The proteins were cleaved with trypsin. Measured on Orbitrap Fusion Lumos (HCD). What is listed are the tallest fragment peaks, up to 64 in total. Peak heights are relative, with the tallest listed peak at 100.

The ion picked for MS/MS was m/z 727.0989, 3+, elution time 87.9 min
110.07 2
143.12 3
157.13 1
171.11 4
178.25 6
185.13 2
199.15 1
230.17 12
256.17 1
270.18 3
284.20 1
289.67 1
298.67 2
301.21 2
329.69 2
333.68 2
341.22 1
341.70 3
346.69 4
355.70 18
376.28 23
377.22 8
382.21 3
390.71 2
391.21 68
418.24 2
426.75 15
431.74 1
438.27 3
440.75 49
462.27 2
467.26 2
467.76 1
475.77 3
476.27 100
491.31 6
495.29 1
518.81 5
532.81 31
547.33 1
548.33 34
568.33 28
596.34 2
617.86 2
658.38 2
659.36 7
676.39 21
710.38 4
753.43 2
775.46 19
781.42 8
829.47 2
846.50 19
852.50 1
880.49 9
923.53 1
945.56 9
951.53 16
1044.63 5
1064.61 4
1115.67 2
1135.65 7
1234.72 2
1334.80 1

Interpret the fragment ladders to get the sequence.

Given a precursor m/z of 727.0989 and a charge of 3+, the neutral mass equals 2178.275 Da.

Take water plus a proton (19.018) as the start and read the y series from the C-terminus:
y1 376.28: +357.26 = K(+229.16)
y2 491.31: +115.03 = D
y3 548.33: +57.02 = G
y4 676.39: +128.06 = Q
y5 775.46: +99.07 = V
y6 846.50: +71.04 = A
y7 945.56: +99.06 = V
y8 1044.63: +99.07 = V
y9 1115.67: +71.04 = A
Last y -> MH+ (whole peptide): 1063.61 = a gap, left open

b series, read from the N-terminus, starting from a proton (1.007):
b1 301.21: +300.20 = A with the terminal +229.16
b2 438.27: +137.06 = H
b3 495.29: +57.02 = G
b4 596.34: +101.05 = T
b5 710.38: +114.04 = N
b6 781.42: +71.04 = A
b7 880.49: +99.07 = V
b8 951.53: +71.04 = A
b9 1064.61: +113.08 = L/I
b10 1135.65: +71.04 = A
b11 1234.72: +99.07 = V

Match = [TMT6plex]-AHGTNAVAIAVVAVQGDK[TMT6plex], mass (calc.) = 2178.253 Da. Telling L from I takes more than these masses.

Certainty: 99%
Marked peaks: imm(H) at 110.07; internal AV-CO at 143.12; internal AI-CO at 157.13; internal AV at 171.11; internal AI at 185.13; internal VV at 199.15; cleaved tag at 230.17; internal AIA at 256.17; internal AVV at 270.18; internal VAI at 284.20; b4-H2O++ at 289.67; b4++ at 298.67; b1 at 301.21; y4-H2O++ at 329.69; internal AVVA at 341.22; b5-H2O++ at 346.69; b5++ at 355.70; y1 at 376.28; b6-H2O++ at 382.21; b6++ at 391.21; b7-H2O++ at 431.74; b2 at 438.27; b7++ at 440.75; b8-H2O++ at 467.26; b8-NH3++ at 467.76; b8++ at 476.27; y2 at 491.31; b3 at 495.29; b9++ at 532.81; y3 at 548.33; b10++ at 568.33; b4 at 596.34; b11++ at 617.86; y4-H2O at 658.38; y4-NH3 at 659.36; y4 at 676.39; b5 at 710.38; a6 at 753.43; y5 at 775.46; b6 at 781.42; y6-NH3 at 829.47; y6 at 846.50; a7 at 852.50; b7 at 880.49; a8 at 923.53; y7 at 945.56; b8 at 951.53; y8 at 1044.63; b9 at 1064.61; y9 at 1115.67; b10 at 1135.65; b11 at 1234.72